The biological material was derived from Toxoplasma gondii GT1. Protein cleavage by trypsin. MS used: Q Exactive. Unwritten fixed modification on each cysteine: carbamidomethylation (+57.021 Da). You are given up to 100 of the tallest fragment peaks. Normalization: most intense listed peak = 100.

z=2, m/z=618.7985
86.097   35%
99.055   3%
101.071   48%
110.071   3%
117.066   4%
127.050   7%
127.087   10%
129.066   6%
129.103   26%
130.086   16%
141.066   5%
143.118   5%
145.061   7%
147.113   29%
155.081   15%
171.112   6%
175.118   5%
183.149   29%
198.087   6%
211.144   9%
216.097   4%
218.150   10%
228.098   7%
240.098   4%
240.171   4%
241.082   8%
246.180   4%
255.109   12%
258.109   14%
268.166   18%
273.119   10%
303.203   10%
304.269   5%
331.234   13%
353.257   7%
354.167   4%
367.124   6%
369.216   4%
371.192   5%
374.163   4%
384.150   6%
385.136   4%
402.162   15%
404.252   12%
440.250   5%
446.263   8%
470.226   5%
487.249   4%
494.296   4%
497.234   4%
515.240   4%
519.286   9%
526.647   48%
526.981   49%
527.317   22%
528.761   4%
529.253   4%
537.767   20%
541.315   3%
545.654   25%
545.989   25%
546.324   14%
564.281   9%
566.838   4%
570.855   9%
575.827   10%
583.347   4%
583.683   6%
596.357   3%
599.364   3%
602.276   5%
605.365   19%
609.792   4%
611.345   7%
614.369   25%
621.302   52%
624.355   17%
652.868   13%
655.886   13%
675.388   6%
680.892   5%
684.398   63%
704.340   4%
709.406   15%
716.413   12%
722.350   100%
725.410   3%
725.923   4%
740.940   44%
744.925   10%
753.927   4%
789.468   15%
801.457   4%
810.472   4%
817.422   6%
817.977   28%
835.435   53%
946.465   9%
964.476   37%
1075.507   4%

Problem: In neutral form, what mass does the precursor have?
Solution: Take the m/z, subtract 1.00728, multiply what remains by 2, and you get 1235.582 Da.

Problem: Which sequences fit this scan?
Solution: GSQELTGCTGVK - 0.99

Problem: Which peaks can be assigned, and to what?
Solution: 147.113: y1, 246.180: y2, 303.203: y3, 404.252: y4, 564.281: y5, 621.302: y6, 722.350: y7, 835.435: y8, 964.476: y9, 145.061: b2, 273.119: b3, 402.162: b4, 515.240: b5, 129.103: y1-H2O, 130.086: y1-NH3, 704.340: y7-H2O, 817.422: y8-H2O, 946.465: y9-H2O, 1075.507: y10-NH3, 537.767: y10-H2O^2, 127.050: b2-H2O, 255.109: b3-H2O, 384.150: b4-H2O, 385.136: b4-NH3, 497.234: b5-H2O, 117.066: a2, 487.249: a5, 609.792: prec-H2O^2, 371.192: internal QEL, 86.097: imm L/I, 101.071: imm Q